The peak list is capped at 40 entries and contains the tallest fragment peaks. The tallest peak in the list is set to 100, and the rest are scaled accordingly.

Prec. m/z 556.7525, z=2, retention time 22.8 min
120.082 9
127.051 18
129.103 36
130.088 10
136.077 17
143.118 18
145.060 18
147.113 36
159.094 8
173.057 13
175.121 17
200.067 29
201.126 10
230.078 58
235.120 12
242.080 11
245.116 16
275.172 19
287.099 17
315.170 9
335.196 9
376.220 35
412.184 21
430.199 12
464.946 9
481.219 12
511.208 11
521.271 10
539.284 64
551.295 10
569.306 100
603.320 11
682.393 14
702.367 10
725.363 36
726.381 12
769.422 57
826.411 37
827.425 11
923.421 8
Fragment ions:
129.103 → y1-H2O
130.088 → y1-NH3
136.077 → Imm-Y
145.060 → a1
147.113 → y1
159.094 → Imm-W
173.057 → b1
201.126 → y2-NH3
275.172 → y3
287.099 → b2
376.220 → y4
521.271 → y5-H2O
539.284 → y5
725.363 → y6
826.411 → y7
923.421 → y8-NH3
Putative peptide: (+57.02)-DNTWYTGAK
Match probability: 85%
Mods: carbamidomethylation on the N-terminus
Calculated monoisotopic mass: 1111.4934 Da
Share of listed intensity explained: 43%
Observed mass: 1111.490 Da

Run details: Digestion protease: trypsin. The instrument was LTQ Orbitrap Elite, and the fragmentation method was HCD.